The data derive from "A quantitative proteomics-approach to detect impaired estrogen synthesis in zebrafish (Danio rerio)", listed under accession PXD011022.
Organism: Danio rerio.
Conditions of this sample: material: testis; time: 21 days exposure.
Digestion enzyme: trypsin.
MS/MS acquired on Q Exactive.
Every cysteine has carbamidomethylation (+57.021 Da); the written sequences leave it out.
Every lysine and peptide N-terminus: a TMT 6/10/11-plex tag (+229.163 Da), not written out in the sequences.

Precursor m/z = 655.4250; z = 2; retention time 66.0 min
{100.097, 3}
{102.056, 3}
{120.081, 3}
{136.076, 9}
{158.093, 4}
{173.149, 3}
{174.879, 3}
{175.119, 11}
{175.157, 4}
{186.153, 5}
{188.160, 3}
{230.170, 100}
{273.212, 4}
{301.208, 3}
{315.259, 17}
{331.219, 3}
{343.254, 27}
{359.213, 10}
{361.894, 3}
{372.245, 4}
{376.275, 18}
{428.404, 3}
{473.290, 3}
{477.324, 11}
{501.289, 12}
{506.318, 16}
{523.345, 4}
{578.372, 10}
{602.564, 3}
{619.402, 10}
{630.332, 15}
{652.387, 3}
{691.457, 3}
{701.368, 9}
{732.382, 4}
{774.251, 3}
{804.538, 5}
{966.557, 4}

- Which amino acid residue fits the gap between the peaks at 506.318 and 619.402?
  The residue matching the gap of 113.084 is leucine or isoleucine (L/I), residue mass 113.084.

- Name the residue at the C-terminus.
  K = lysine.

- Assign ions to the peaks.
  376.275: y1
477.324: y2
578.372: y3
691.457: y4
804.538: y5
343.254: b1
506.318: b2
619.402: b3
315.259: a1
136.076: immonium Y
230.170: whole tag

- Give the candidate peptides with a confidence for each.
  LYLLTTK (prob. 0.99)

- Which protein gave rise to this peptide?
  Probable thiopurine S-methyltransferase (tpmt, Q504A5), residues 224 to 230; it is shared, with other genes numbering 2.